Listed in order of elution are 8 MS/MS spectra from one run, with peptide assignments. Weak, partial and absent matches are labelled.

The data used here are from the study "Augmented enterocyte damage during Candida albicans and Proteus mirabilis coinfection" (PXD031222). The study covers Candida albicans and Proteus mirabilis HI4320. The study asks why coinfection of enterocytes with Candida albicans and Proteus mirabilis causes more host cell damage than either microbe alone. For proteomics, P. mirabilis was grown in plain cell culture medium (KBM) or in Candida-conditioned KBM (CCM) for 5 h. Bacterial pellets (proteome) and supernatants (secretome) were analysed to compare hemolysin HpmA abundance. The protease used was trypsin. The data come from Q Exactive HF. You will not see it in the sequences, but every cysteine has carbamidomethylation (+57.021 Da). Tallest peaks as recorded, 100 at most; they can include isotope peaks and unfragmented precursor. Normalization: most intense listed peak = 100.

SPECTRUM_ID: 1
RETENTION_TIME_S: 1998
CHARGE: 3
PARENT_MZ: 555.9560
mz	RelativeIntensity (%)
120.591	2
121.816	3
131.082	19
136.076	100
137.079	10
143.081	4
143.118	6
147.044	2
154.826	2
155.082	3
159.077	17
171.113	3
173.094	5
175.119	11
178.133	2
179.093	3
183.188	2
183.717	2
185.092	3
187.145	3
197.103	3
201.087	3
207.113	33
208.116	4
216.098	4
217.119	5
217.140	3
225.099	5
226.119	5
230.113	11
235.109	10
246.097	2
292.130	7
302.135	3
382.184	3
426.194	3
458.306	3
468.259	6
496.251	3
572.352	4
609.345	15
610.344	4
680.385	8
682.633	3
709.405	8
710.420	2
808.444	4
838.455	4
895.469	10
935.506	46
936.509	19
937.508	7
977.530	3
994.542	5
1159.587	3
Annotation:
136.076	Y immonium
935.506	y8
207.113	a2
936.509	y8 M+1
175.119	y1
137.079	Y immonium M+1
235.109	b2
709.405	y6
292.130	b3
937.508	y8 M+2
143.118	int(GL-CO)
468.259	y8(2+)
225.099	int(SH)
572.352	y5
838.455	y7
208.116	a2 M+1
171.113	int(GL)
197.103	int(SH-CO)
458.306	y4
1159.587	y10
Possible sequences:
#1 YAGLTSHPEHNLAVR selected as M+1	99%
Modified residues: none; Elemental formula: C73H113N23O22; Calculated mass: 1663.8431 Da

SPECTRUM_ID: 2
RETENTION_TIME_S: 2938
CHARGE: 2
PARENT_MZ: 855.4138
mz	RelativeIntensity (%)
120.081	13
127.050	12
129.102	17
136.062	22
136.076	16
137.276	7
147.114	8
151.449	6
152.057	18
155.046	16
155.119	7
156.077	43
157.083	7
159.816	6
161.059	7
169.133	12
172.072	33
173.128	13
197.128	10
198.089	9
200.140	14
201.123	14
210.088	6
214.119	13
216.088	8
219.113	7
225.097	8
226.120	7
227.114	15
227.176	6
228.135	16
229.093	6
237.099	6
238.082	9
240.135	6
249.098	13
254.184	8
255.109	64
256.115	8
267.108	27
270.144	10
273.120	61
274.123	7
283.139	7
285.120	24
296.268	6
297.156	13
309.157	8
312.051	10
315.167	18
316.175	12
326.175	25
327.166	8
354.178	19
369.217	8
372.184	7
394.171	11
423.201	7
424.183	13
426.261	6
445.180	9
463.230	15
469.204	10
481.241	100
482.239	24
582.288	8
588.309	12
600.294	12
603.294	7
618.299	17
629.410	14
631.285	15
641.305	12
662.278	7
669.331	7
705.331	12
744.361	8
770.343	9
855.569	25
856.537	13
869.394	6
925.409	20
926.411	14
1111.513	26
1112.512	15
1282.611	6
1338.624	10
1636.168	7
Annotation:
481.241	y4
255.109	b3-H2O
273.120	b3
156.077	y1
172.072	b2
267.108	y2-H2O
1111.513	y10
285.120	y2
925.409	y8
354.178	b4-H2O
315.167	int(NTV)
618.299	y5
136.076	Y immonium
228.135	int(NL)
155.046	b2-NH3
1112.512	y10 M+1
463.230	y4-H2O
201.123	int(TV)
200.140	int(NL-CO)
926.411	y8 M+1
297.156	int(NTV-H2O)
214.119	int(VN)
173.128	int(TV-CO)
600.294	y5-H2O
169.133	int(PV-CO)
705.331	y6
469.204	b5-NH3
197.128	int(PV)
445.180	int(GYSH)
225.097	int(SH)
256.115	b3-H2O M+1
582.288	b6-NH3
372.184	b4
274.123	b3 M+1
Possible sequences:
#1 GNTVNLSVGYSHPVEH	99%
Modified residues: none; Elemental formula: C74H112N22O25; Calculated mass: 1708.8169 Da; Precursor error: -2.3 ppm

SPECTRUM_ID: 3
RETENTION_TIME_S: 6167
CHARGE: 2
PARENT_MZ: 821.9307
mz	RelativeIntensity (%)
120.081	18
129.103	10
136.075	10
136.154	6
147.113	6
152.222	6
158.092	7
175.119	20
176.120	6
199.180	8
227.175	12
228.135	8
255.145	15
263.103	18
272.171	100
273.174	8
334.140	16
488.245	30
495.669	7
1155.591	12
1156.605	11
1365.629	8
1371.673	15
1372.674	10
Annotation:
272.171	y2
488.245	y4
175.119	y1
120.081	F immonium
263.103	b2
334.140	b3
255.145	y2-NH3
227.175	int(IL)
228.135	int(LN)
273.174	y2 M+1
199.180	int(IL-CO)
158.092	y1-NH3
Possible sequences:
#1 FDALNILRPDSEPR	90%
Modified residues: none; Elemental formula: C72H115N21O23; Calculated mass: 1641.8475 Da; Precursor error: -0.4 ppm

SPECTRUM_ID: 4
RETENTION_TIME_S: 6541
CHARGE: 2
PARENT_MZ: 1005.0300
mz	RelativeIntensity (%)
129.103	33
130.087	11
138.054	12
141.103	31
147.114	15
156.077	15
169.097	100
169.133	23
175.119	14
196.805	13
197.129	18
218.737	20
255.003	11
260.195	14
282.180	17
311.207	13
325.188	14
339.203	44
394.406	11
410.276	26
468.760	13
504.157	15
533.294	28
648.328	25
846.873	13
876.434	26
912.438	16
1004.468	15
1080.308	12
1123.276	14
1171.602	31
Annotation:
169.097	b2
339.203	b4
129.103	y1-H2O
1171.602	y11
141.103	a2
533.294	y5
876.434	y8
648.328	y6
169.133	int(PV-CO)
197.129	int(PV)
282.180	b3
147.114	y1
260.195	y2
311.207	a4
130.087	y1-NH3
Possible sequences:
#1 PAIGVGAGNTPVVIDDSADIK	90%
Modified residues: none; Elemental formula: C87H145N23O31; Calculated mass: 2008.0477 Da; Precursor error: -1.1 ppm

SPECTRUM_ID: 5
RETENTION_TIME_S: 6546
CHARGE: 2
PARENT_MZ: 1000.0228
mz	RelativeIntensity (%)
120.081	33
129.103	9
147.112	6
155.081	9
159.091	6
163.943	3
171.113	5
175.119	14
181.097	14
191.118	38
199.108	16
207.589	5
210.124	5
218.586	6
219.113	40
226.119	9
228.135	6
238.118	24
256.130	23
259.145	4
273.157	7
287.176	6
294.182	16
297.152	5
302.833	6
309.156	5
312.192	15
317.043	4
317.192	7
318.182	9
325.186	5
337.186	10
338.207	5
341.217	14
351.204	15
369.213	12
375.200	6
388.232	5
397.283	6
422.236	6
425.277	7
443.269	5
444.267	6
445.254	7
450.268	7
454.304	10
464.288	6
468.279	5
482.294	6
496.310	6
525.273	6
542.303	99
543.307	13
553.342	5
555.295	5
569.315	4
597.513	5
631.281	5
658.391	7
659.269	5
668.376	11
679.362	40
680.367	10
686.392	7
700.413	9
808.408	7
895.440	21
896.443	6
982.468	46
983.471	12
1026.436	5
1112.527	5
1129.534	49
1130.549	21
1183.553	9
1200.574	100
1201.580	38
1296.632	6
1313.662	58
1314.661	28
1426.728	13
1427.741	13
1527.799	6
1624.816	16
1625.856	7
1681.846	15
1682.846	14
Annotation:
1200.574	y12
542.303	y6
1313.662	y13
1129.534	y11
982.468	y10
679.362	y7
219.113	b2
1201.580	y12 M+1
191.118	a2
120.081	F immonium
1314.661	y13 M+1
238.118	int(GPT-H2O)
256.130	int(GPT)
895.440	y9
294.182	int(PTL-H2O)
1624.816	y16
199.108	int(PT)
312.192	int(PTL)
1681.846	y17
181.097	int(PT-H2O)
1682.846	y17 M+1
175.119	y1
1426.728	y14
543.307	y6 M+1
1427.741	y14 M+1
983.471	y10 M+1
369.213	int(GPTL)
668.376	b7-H2O
680.367	y7 M+1
155.081	int(GP)
226.119	int(PGA)
318.182	b3
1183.553	y12-NH3
317.192	y3
658.391	a7
808.408	y8
445.254	y5
686.392	b7
425.277	int(PTLI)
1296.632	y13-NH3
1527.799	y15
496.310	int(PTLIA)
896.443	y9 M+1
525.273	y6-NH3
375.200	b4
1112.527	y11-NH3
171.113	int(PT-CO)
388.232	y4
555.295	b6-H2O
Possible sequences:
#1 AFVGPTLIAFSSEHPGAAAR	99%
Modified residues: none; Elemental formula: C91H139N25O26; Calculated mass: 1998.0323 Da; Precursor error: -0.6 ppm

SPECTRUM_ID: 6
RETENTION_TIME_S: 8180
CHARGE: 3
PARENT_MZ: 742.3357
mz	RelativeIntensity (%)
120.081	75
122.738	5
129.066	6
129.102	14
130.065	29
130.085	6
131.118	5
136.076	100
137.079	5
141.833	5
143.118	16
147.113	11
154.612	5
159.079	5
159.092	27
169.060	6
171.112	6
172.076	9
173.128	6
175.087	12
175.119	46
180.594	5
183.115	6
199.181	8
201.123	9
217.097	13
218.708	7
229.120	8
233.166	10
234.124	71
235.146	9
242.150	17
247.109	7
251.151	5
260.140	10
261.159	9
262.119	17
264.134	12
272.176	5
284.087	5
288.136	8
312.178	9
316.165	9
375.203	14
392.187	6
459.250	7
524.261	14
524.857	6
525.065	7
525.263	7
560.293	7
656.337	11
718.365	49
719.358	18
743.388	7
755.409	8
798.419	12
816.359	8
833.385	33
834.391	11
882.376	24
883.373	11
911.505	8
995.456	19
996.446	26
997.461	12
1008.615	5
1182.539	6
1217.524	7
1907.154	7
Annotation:
136.076	Y immonium
120.081	F immonium
234.124	a2
718.365	y6
175.119	y1
833.385	y7
996.446	y8
242.150	int(IQ)
262.119	b2
375.203	b3
834.391	y7 M+1
233.166	int(FI-CO)
312.178	y2
201.123	int(VE-CO)
261.159	int(FI)
816.359	y7-NH3
229.120	int(VE)
459.250	y3
560.293	y4
137.079	Y immonium M+1
Possible sequences:
#1 NFIQYVEDGYYN[+0.9840]GTTFHR	85%
#2 something else	15%
Modified residues: deamidation on N12; Elemental formula: C102H137N25O32; Calculated mass: 2223.9861 Da; Precursor error: -0.4 ppm

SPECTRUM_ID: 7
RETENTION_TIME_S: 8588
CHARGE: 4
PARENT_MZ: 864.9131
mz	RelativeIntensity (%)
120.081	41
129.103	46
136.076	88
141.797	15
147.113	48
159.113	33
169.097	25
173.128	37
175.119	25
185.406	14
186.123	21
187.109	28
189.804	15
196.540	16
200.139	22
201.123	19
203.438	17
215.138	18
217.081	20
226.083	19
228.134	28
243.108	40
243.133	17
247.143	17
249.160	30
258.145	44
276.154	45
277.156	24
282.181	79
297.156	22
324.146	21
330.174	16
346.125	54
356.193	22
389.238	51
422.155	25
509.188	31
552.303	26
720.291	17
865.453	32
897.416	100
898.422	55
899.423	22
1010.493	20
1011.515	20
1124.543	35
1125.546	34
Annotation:
897.416	y7
136.076	Y immonium
282.181	b3-H2O
898.422	y7 M+1
346.125	int(SEE)
389.238	y3
147.113	y1
129.103	y1-H2O
276.154	y2
258.145	y2-H2O
120.081	F immonium
243.108	int(QN)
173.128	int(SI-CO)
1124.543	y9
1125.546	y9 M+1
159.113	a2
509.188	int(SEEY)
249.160	int(IY-CO)
187.109	b2
228.134	int(VQ)
552.303	y4
422.155	int(EEY)
169.097	b2-H2O
277.156	int(IY)
356.193	int(QNI)
899.423	y7 M+2
200.139	int(VQ-CO)
217.081	int(SE)
1010.493	y8
201.123	int(SI)
215.138	int(IE-CO)
243.133	int(IE)
Possible sequences:
#1 VSIYN[+0.9840]GHYIHTVTFDDAGNVQNISEEYIEK	60%
#2 VSIYNGHYIHTVTFDDAGN[+0.9840]VQNISEEYIEK	15%
#3 VSIYNGHYIHTVTFDDAGNVQNISEEYIEK selected as M+1	10%
#4 something else	15%

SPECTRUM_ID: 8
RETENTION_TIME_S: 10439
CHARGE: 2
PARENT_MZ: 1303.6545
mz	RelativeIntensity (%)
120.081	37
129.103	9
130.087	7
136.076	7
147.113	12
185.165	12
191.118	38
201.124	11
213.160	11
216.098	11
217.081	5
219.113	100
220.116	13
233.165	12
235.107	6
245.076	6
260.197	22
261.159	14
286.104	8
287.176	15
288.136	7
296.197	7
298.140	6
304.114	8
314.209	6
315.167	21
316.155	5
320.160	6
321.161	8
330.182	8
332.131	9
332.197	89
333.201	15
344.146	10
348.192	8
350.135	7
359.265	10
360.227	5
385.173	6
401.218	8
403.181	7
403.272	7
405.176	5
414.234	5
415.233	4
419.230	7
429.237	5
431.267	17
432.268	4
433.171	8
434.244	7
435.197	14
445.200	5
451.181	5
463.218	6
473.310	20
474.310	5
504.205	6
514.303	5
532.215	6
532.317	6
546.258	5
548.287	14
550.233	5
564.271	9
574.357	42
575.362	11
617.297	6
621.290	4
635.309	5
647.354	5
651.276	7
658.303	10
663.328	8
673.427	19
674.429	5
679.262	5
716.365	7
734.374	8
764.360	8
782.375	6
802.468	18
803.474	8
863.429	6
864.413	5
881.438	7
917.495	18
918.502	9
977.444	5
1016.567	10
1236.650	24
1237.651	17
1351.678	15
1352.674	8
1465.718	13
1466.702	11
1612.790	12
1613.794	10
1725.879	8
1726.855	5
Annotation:
219.113	b2
332.197	b3
574.357	y5
191.118	a2
120.081	F immonium
1236.650	y11
260.197	y2
315.167	int(VTN)
473.310	y4
673.427	y6
802.468	y7
917.495	y8
431.267	b4
1237.651	y11 M+1
1351.678	y12
333.201	b3 M+1
261.159	int(FI)
1465.718	y13
220.116	b2 M+1
1612.790	y14
185.165	int(IV-CO)
233.165	int(FI-CO)
147.113	y1
201.124	int(VT)
216.098	int(TN)
213.160	int(IV)
575.362	y5 M+1
1613.794	y14 M+1
344.146	int(VDE)
1016.567	y9
359.265	y3
918.502	y8 M+1
129.103	y1-H2O
286.104	int(TDS-H2O)
348.192	int(SFL)
330.182	int(SFL-H2O)
734.374	b7
304.114	int(TDS)
1725.879	y15
803.474	y7 M+1
1352.674	y12 M+1
716.365	b7-H2O
136.076	Y immonium
403.272	a4
350.135	int(DSF)
296.197	int(IVT-H2O)
881.438	b8
130.087	y1-NH3
403.181	int(VTDS)
314.209	int(IVT)
463.218	int(DSFL)
320.160	int(GYV)
245.076	int(DE)
532.317	b5
235.107	int(SF)
474.310	y4 M+1
674.429	y6 M+1
414.234	int(VTNV)
429.237	int(IVTD)
514.303	b5-H2O
360.227	int(FIV)
217.081	int(TD)
451.181	int(TDSF)
432.268	b4 M+1
Possible sequences:
#1 AFIVTDSFLFNN[+0.9840]GYVDEVTNVLK	99%
Modified residues: deamidation on N12; Elemental formula: C121H180N26O38; Calculated mass: 2605.2952 Da; Precursor error: -0.3 ppm